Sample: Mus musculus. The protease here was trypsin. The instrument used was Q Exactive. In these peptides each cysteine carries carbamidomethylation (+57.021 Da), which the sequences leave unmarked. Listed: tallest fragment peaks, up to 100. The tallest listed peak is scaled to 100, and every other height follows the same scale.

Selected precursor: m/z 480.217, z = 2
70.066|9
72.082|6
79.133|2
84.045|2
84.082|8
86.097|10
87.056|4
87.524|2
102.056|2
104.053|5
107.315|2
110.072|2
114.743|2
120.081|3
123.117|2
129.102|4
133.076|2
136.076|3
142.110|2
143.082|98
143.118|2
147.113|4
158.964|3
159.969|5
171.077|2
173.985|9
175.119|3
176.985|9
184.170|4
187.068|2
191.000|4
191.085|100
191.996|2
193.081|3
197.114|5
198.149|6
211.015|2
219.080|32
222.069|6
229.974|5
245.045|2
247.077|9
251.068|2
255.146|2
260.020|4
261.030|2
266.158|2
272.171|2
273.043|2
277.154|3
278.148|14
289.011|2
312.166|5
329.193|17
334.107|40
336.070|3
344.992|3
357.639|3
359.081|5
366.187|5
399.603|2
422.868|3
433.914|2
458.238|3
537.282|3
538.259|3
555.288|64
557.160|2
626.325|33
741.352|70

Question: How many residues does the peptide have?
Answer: 9 residues long.

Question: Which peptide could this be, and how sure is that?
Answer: SMDAPEGPR, 99%

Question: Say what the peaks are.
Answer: 70.066 imm. P | 84.045 imm. E-H2O | 102.056 imm. E | 104.053 imm. M | 175.119 y1 | 191.085 a2 | 219.080 b2 | 247.077 internal MD | 255.146 y2-NH3 | 272.171 y2 | 278.148 y5 2+ | 312.166 y3-NH3 | 329.193 y3 | 334.107 b3 | 458.238 y4 | 537.282 y5-H2O | 538.259 y5-NH3 | 555.288 y5 | 626.325 y6 | 741.352 y7

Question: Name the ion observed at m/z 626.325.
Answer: m/z 626.325 corresponds to y6, i.e. the last 6 residues (APEGPR), charge 1+.

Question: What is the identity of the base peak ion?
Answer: m/z 191.085 is labelled a2, which refers to the first 2 residues (SM), charge 1+, minus CO.

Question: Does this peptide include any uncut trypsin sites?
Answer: Zero.